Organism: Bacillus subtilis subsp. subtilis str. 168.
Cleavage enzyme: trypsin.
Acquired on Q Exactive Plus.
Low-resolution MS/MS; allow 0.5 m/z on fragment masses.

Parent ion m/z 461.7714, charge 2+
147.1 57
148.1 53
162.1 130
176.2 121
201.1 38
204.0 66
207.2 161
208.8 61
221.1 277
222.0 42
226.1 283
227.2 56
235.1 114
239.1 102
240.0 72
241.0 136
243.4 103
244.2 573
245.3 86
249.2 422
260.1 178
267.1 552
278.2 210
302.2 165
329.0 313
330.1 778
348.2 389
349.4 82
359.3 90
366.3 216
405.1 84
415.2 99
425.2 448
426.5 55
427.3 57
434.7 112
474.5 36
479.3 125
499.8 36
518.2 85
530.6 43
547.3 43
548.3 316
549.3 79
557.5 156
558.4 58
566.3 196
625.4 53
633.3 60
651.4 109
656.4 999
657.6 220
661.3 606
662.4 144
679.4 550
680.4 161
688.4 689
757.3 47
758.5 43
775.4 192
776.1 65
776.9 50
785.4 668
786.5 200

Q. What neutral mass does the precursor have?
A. M = (m/z − 1.00728) × 2 = 921.528 Da.

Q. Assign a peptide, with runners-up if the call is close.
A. HEVISLPK, probability 0.99

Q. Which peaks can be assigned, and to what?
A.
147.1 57 y1
148.1 53 ?
162.1 130 ?
176.2 121 ?
201.1 38 ?
204.0 66 ?
207.2 161 ?
208.8 61 ?
221.1 277 ?
222.0 42 ?
226.1 283 y2-H2O
227.2 56 ?
235.1 114 ?
239.1 102 a2
240.0 72 ?
241.0 136 ?
243.4 103 ?
244.2 573 y2
245.3 86 ?
249.2 422 b2-H2O
260.1 178 ?
267.1 552 b2
278.2 210 ?
302.2 165 ?
329.0 313 y6²⁺
330.1 778 ?
348.2 389 b3-H2O
349.4 82 ?
359.3 90 ?
366.3 216 b3
405.1 84 ?
415.2 99 ?
425.2 448 ?
426.5 55 ?
427.3 57 y4-NH3
434.7 112 ?
474.5 36 ?
479.3 125 b4
499.8 36 ?
518.2 85 ?
530.6 43 ?
547.3 43 ?
548.3 316 b5-H2O
549.3 79 b5-H2O M+1
557.5 156 y5
558.4 58 y5 M+1
566.3 196 b5
625.4 53 ?
633.3 60 ?
651.4 109 a6
656.4 999 y6
657.6 220 y6 M+1
661.3 606 b6-H2O
662.4 144 b6-H2O M+1
679.4 550 b6
680.4 161 b6 M+1
688.4 689 ?
757.3 47 ?
758.5 43 b7-H2O
775.4 192 ?
776.1 65 ?
776.9 50 ?
785.4 668 y7
786.5 200 y7 M+1

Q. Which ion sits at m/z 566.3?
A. m/z 566.3 is due to b5, that is, the first 5 residues (HEVIS), charge 1+.

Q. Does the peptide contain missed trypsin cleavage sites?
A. No site was missed.